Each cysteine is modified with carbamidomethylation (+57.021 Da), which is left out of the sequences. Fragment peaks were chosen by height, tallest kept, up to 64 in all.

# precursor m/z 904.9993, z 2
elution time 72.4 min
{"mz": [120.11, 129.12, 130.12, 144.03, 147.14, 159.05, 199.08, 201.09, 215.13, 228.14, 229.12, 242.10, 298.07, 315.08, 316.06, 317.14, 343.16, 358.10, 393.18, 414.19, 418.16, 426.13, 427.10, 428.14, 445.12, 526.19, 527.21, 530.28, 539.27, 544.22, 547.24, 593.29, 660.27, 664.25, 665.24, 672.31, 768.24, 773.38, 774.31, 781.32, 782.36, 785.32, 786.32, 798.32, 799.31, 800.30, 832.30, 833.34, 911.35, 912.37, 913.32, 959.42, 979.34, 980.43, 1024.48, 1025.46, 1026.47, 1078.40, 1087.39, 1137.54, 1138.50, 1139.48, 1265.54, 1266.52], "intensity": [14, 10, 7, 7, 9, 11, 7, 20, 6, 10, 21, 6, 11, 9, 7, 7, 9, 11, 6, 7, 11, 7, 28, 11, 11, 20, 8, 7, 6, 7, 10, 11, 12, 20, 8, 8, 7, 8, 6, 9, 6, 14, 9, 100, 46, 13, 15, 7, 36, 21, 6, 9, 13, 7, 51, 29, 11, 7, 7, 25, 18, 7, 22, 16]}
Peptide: DIESVQIIIPQNQVGR - 99%
PTMs: none | Formula: C78H133N23O26 | Calculated mass: 1807.9792 Da | Precursor mass error: +2.7 ppm | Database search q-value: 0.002 | Order taken from the database: D1-I2, P10-R16
Ions assigned: 201.09 -> a_2, 215.13 -> y_2-NH3, 229.12 -> b_2, 358.10 -> b_3, 427.10 -> b_4-H2O, 428.14 -> b_4-H2O 13C, 445.12 -> b_4, 526.19 -> b_5-H2O, 527.21 -> b_5-H2O 13C, 544.22 -> b_5, 672.31 -> b_6, 768.24 -> b_7-NH3, 781.32 -> y_7-NH3, 782.36 -> y_7-NH3 13C, 785.32 -> b_7, 786.32 -> b_7 13C, 798.32 -> y_7, 799.31 -> y_7 13C, 911.35 -> y_8, 912.37 -> y_8 13C, 1024.48 -> y_9, 1025.46 -> y_9 13C, 1137.54 -> y_10, 1138.50 -> y_10 13C, 1265.54 -> y_11, 1266.52 -> y_11 13C

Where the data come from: In terms of species, the sample is from Exaiptasia diaphana. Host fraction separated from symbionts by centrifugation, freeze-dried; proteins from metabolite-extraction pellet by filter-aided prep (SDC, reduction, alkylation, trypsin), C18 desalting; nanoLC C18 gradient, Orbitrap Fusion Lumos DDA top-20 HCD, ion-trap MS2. The sample: material: host tissue fraction (symbionts removed). Digestion was done with trypsin. Mass spectrometer: Orbitrap Fusion Lumos. Fragmentation method: HCD. Fragments were measured at unit resolution, so match them within 0.5 m/z.